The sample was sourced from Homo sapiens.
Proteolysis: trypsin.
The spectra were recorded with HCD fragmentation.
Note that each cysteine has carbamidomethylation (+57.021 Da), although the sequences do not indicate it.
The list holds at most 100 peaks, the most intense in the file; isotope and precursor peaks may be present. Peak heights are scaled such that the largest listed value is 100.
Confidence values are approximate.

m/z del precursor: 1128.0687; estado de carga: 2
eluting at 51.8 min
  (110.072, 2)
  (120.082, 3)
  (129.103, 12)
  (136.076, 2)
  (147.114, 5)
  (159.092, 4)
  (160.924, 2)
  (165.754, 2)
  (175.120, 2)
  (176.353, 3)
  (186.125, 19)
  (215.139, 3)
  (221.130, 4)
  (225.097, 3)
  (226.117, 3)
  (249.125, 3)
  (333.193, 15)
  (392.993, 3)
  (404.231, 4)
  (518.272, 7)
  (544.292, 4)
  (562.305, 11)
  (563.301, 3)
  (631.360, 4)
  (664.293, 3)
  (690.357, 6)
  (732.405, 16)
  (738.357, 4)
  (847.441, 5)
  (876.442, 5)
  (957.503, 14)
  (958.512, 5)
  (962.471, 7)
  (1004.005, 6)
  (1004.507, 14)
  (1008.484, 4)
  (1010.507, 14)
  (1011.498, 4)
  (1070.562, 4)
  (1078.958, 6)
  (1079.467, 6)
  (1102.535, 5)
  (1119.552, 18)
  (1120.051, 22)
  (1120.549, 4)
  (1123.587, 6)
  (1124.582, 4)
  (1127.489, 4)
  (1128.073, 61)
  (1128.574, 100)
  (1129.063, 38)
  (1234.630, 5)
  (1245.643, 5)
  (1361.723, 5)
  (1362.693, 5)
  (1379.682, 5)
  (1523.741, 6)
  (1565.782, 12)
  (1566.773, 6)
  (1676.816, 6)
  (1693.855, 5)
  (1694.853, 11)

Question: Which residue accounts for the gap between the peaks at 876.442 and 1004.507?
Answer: Observed 128.065, residue mass 128.059, matched to glutamine (Q).

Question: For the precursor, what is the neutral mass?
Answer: Taking the proton mass 1.00728 off the m/z and then multiplying by 2 gives 2254.123 Da.

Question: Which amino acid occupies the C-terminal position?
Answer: Lysine, K.

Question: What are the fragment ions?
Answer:
- y1, 147.114
- y2, 333.193
- y3, 404.231
- y4, 518.272
- y5, 631.360
- y6, 732.405
- y7, 847.441
- y8, 1010.507
- y9, 1123.587
- y11, 1379.682
- y12, 1565.782
- y13, 1693.855
- y16²⁺, 1004.005
- b2, 249.125
- b5, 562.305
- b6, 690.357
- b7, 876.442
- b8, 1004.507
- b10, 1245.643
- b12, 1523.741
- y1-H2O, 129.103
- y10-NH3, 1234.630
- y11-NH3, 1362.693
- y13-NH3, 1676.816
- b5-H2O, 544.292
- a2, 221.130
- p-NH3²⁺, 1119.552
- p²⁺, 1128.073
- int GK, 186.125
- int TL, 215.139
- Imm-F, 120.082
- Imm-Y, 136.076
- Imm-W, 159.092
- p-NH3²⁺ isotope, 1120.051
- p-NH3²⁺ 2nd isotope, 1120.549
- y9 isotope, 1124.582
- p²⁺ isotope, 1128.574
- y12 isotope, 1566.773

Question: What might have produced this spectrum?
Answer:
#1 TFGKQQWQQLYDTLNAWK: 0.99